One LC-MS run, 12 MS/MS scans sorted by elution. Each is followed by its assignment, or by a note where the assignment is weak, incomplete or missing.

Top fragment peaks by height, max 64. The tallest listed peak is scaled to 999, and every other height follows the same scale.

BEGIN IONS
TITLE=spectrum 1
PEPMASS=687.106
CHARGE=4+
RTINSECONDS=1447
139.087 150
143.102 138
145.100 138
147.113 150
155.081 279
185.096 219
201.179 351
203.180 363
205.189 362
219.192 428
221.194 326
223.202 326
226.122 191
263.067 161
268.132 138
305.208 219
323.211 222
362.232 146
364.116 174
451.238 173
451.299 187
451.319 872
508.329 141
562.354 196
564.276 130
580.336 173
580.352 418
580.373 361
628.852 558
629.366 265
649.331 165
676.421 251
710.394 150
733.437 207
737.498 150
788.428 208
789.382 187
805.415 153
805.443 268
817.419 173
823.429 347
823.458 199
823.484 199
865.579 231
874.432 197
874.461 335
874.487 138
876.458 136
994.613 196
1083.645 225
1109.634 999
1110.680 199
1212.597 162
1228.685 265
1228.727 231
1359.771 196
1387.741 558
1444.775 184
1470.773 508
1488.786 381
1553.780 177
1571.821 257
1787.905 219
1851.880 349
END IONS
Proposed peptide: [iTRAQ8plex]-K[iTRAQ8plex]QEDFMTTM[Oxidation]DANEEK[iTRAQ8plex] 90%
Molecular formula: C95[13C]21H189N28[15N]3O40S2 | Intensity explained: 41% | Cleavages seen: 11 of 14
Peak labels: y1 (451.319), y2 (580.352), y4 (823.458), b1 (737.498), b2 (865.579), b3 (994.613), b4 (1109.634), b5++ (628.852), b6 (1387.741), b7 (1488.786), b10 (1851.880), y2-H2O (562.354), y4-H2O (805.443), y5-H2O (876.458), b7-H2O (1470.773), b8-H2O (1571.821), b10-CH4SO (1787.905), internal-TM[Oxidation]D (364.116), cleaved tag (305.208)

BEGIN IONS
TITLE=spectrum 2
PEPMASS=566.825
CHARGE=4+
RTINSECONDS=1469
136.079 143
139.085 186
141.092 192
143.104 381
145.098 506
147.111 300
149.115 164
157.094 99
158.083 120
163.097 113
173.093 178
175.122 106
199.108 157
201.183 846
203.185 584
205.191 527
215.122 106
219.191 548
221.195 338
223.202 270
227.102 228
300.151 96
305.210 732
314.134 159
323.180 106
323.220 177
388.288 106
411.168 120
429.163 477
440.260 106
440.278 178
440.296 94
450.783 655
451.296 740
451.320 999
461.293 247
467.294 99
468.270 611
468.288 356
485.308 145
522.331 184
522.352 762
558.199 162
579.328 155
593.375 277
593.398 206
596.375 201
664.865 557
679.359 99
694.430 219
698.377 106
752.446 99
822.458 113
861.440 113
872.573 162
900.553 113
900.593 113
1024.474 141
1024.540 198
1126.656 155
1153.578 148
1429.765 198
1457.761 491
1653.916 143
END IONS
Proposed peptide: [iTRAQ8plex]-YK[iTRAQ8plex]PESDELTAAK[iTRAQ8plex] 99%
Molecular formula: C80[13C]21H166N23[15N]3O31 | Intensity explained: 38% | Cleavages seen: 9 of 11
Peak labels: y1 (451.320), y2 (522.352), y3 (593.398), y4 (694.430), b1 (468.270), b2 (900.593), b2++ (450.783), b4 (1126.656), b6++ (664.865), b7 (1457.761), b9-H2O (1653.916), a1 (440.278), a2 (872.573), a7 (1429.765), internal-PES (314.134), internal-PESDE (558.199), Y immonium (136.079), cleaved tag (305.210)

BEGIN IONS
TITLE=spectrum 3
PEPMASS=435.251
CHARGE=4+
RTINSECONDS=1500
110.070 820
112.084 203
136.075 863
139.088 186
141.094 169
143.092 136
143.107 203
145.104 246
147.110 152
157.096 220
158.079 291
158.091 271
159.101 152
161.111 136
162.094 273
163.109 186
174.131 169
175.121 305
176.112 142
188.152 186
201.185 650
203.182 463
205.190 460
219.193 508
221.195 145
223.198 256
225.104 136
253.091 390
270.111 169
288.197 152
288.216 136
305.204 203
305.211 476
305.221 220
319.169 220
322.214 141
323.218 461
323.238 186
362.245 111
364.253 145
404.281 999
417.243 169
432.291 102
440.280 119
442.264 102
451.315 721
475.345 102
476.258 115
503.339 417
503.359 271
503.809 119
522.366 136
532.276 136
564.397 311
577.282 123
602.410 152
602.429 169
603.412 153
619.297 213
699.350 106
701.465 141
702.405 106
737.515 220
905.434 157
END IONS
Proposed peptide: [iTRAQ8plex]-K[iTRAQ8plex]PGDLSDELR 90%
Molecular formula: C61[13C]14H128N20[15N]2O24 | Intensity explained: 13% | Cleavages seen: 7 of 9
Peak labels: y1 (175.121), y2 (288.197), y3 (417.243), y4 (532.276), y5 (619.297), b1 (737.515), b4++ (503.809), y1-NH3 (158.091), cleaved tag (305.211)

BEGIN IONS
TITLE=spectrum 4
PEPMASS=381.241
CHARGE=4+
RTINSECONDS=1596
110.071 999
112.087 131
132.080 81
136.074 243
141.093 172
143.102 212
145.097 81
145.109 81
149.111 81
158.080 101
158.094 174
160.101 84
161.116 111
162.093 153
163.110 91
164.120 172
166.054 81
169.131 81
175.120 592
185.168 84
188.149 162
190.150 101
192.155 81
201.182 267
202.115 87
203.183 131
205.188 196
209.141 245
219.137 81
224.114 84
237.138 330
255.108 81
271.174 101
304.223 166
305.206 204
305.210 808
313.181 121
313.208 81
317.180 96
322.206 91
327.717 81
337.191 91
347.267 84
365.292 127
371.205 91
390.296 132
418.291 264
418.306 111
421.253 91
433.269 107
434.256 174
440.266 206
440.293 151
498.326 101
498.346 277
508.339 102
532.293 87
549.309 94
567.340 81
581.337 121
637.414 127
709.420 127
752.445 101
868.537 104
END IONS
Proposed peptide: [iTRAQ8plex]-LVHVDRPILR 90%
Molecular formula: C62[13C]7H120N21[15N]O16 | Intensity explained: 27% | Cleavages seen: 3 of 9
Peak labels: y1 (175.120), y4 (498.346), y7 (868.537), b3++ (327.717), y1-NH3 (158.094), y2-NH3 (271.174), y5-NH3 (637.414), y6-NH3 (752.445), internal-VDR (371.205), H immonium (110.071), R-NH3 immonium (112.087)

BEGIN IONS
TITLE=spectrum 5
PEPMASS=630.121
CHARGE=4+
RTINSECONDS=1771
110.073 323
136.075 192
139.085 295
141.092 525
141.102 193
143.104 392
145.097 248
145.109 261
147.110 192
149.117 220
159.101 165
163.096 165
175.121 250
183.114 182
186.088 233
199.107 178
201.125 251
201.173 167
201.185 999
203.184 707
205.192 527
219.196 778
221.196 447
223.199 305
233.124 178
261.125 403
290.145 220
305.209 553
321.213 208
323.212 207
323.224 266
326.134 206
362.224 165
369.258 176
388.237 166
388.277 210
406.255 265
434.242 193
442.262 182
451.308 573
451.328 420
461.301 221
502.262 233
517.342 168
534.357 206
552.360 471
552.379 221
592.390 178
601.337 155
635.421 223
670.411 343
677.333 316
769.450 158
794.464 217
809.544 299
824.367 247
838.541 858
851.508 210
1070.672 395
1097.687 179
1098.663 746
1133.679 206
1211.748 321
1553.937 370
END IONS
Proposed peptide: [iTRAQ8plex]-TK[iTRAQ8plex]PYIQVDIGGGQTK[iTRAQ8plex] 99%
Molecular formula: C92[13C]21H189N28[15N]3O32 | Intensity explained: 26% | Cleavages seen: 8 of 14
Peak labels: y1 (451.308), y2 (552.360), y5 (794.464), b1 (406.255), b2 (838.541), b4 (1098.663), b5 (1211.748), b6++ (670.411), y2-H2O (534.357), a4 (1070.672), Y immonium (136.075), cleaved tag (305.209)

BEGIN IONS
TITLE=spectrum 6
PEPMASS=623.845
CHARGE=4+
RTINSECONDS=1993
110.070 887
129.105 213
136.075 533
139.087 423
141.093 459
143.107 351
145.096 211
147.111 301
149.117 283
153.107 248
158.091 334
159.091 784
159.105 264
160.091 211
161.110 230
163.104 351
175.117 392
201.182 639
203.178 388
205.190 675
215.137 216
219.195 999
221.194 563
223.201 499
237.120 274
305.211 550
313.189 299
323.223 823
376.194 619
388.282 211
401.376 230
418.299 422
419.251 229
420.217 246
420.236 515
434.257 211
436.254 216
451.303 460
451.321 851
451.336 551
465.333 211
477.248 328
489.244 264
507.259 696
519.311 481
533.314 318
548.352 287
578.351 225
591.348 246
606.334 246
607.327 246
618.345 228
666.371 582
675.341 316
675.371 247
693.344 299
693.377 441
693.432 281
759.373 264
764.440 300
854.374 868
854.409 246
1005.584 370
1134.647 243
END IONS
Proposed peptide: [iTRAQ8plex]-DSVSLTWLK[iTRAQ8plex]PEHDGGSR 90%
Molecular formula: C95[13C]14H174N30[15N]2O34 | Intensity explained: 25% | Cleavages seen: 7 of 16
Peak labels: y1 (175.117), y3++ (160.091), y4 (376.194), y8 (854.374), b1 (420.236), b3 (606.334), b4 (693.377), y1-NH3 (158.091), b4-H2O (675.371), a3 (578.351), H immonium (110.070), W immonium (159.091), cleaved tag (305.211)

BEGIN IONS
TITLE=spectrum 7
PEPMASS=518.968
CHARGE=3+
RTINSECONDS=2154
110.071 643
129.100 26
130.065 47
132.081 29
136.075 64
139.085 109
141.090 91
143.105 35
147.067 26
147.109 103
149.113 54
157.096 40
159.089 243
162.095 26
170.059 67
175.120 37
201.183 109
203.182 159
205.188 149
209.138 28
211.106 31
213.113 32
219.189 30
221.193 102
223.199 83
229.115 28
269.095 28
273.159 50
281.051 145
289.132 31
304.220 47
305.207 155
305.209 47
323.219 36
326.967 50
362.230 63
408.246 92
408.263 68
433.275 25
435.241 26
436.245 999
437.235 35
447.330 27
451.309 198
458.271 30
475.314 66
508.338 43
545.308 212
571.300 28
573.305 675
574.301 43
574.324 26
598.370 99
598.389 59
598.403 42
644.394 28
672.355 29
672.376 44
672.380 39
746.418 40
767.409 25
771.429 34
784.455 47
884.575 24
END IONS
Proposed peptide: [iTRAQ8plex]-MHVVWFK[iTRAQ8plex] 95%
Molecular formula: C61[13C]14H115N17[15N]2O14S | Intensity explained: 54% | Cleavages seen: 6 of 6
Peak labels: y1 (451.309), y2 (598.389), y3 (784.455), b1 (436.245), b2 (573.305), b3 (672.380), b4 (771.429), a1 (408.263), a2 (545.308), a3 (644.394), H immonium (110.071), W immonium (159.089), cleaved tag (305.209)

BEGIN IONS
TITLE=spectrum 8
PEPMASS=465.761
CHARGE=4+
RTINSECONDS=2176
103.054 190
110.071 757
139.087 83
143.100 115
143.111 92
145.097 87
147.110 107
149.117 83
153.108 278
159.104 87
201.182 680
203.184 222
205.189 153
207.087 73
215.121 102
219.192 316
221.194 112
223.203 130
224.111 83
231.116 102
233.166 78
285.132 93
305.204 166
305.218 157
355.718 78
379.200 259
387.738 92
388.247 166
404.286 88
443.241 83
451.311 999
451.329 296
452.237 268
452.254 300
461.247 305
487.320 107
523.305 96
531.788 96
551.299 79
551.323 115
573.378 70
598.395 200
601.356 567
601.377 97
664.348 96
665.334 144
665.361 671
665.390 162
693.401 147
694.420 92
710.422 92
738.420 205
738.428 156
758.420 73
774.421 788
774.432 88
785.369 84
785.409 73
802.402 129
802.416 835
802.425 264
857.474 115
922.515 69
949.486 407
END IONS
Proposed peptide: [iTRAQ8plex]-M[Oxidation]VNHFIAEFK[iTRAQ8plex] 99%
Molecular formula: C72[13C]14H134N20[15N]2O21S | Intensity explained: 41% | Cleavages seen: 8 of 9
Peak labels: y1 (451.311), y2 (598.395), b1 (452.254), b2 (551.323), b3 (665.361), b4 (802.416), b5 (949.486), b6++ (531.788), b2-CH4SO (487.320), b4-CH4SO (738.420), a4 (774.421), H immonium (110.071)

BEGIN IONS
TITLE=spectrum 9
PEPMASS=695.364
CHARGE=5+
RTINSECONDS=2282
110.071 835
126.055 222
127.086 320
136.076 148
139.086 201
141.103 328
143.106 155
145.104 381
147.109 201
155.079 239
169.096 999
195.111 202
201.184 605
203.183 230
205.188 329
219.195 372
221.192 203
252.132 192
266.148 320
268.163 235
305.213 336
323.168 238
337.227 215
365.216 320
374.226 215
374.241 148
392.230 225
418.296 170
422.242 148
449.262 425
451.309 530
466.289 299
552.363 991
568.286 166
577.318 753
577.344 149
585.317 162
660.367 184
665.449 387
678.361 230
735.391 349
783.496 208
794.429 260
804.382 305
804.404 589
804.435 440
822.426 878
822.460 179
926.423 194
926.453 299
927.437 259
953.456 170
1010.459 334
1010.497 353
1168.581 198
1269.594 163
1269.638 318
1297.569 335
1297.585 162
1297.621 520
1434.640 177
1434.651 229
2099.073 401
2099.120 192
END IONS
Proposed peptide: [iTRAQ8plex]-SGQTGSMGPPAVPPSFRPEDELEHLTK[iTRAQ8plex] 90%
Molecular formula: C138[13C]14H242N40[15N]2O48S | Intensity explained: 40% | Cleavages seen: 10 of 26
Peak labels: y2 (552.363), y3 (665.449), y15 (2099.120), b2 (449.262), b3 (577.318), b4 (678.361), b5 (735.391), b6 (822.426), b7 (953.456), b8 (1010.497), b4-H2O (660.367), b6-H2O (804.404), a6 (794.429), internal-GPP (252.132), internal-PPA (266.148), internal-PAV (268.163), internal-GPPA (323.168), internal-PPAV (365.216), H immonium (110.071), cleaved tag (305.213)

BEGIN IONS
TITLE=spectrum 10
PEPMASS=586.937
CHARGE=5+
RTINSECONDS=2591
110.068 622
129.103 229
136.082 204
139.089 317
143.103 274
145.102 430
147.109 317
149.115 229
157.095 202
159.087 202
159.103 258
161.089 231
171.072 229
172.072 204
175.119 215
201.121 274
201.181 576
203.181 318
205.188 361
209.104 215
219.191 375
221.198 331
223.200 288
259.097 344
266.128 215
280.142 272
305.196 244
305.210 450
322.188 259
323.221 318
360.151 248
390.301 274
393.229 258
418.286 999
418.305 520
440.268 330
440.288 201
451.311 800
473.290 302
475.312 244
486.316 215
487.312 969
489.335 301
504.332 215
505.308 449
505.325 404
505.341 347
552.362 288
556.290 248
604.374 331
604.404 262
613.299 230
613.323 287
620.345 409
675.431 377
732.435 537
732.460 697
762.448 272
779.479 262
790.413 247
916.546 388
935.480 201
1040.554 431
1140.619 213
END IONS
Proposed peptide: [iTRAQ8plex]-ISVAGVTSGNVGYLAHAIHQVTK[iTRAQ8plex] 90%
Molecular formula: C117[13C]14H216N36[15N]2O37 | Intensity explained: 34% | Cleavages seen: 10 of 22
Peak labels: y1 (451.311), y2 (552.362), y4 (779.479), y5 (916.546), b1 (418.305), b2 (505.325), b3 (604.404), b4 (675.431), b5 (732.460), b20++ (1140.619), y4-NH3 (762.448), b2-H2O (487.312), a1 (390.301), internal-LAH (322.188), internal-TSGN (360.151), H immonium (110.068), cleaved tag (305.210)

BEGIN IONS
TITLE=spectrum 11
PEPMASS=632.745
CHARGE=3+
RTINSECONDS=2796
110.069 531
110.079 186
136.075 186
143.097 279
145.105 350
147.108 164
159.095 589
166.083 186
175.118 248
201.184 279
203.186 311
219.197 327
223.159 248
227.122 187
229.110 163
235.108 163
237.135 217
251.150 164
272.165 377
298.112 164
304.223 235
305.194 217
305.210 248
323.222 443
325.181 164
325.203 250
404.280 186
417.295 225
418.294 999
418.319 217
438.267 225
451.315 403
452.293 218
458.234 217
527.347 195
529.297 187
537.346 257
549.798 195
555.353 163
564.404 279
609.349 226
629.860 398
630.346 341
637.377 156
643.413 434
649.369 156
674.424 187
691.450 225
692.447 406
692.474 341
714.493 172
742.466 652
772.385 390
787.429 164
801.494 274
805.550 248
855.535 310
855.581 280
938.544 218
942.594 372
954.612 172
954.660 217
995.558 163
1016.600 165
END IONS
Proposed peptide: [iTRAQ8plex]-LPQVLVHLGALK[iTRAQ8plex] 99%
Molecular formula: C75[13C]14H154N22[15N]2O20 | Intensity explained: 31% | Cleavages seen: 9 of 11
Peak labels: y1 (451.315), y2 (564.404), y4 (692.474), y5 (805.550), y6 (942.594), y10++ (691.450), b1 (418.294), b3 (643.413), b4 (742.466), b6 (954.612), b7-H2O++ (537.346), internal-PQVL (438.267), H immonium (110.069), cleaved tag (305.210)

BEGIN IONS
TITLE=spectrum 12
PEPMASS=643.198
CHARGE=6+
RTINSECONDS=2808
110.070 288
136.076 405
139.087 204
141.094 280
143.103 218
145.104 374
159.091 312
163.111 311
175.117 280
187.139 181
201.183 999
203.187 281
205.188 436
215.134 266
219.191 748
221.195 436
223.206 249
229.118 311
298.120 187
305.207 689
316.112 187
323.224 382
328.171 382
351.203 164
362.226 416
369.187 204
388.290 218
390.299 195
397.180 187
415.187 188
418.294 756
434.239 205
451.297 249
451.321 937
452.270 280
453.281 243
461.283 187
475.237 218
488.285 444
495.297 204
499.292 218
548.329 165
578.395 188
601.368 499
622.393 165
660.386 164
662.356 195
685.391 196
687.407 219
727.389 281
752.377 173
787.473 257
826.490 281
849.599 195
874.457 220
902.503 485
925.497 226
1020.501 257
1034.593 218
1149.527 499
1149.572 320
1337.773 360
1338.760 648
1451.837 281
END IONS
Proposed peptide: [iTRAQ8plex]-IK[iTRAQ8plex]EETEIIEGEVVEIQIDRPATGTGSK[iTRAQ8plex] 60%
Peak labels: y1 (451.321), b1 (418.294), b6 (1338.760), b7 (1451.837), b22+++ (1034.593), a1 (390.299)

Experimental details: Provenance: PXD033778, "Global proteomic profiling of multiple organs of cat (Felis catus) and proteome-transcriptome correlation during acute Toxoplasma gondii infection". The sample derives from Felis catus. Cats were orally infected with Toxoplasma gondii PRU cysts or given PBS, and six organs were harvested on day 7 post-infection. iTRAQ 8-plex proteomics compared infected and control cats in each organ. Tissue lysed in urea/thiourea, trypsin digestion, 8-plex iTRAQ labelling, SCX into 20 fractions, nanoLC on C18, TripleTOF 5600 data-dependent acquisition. Sample conditions: time: 7 days post-infection. The proteins had been digested by trypsin. Instrument of acquisition: TripleTOF 5600.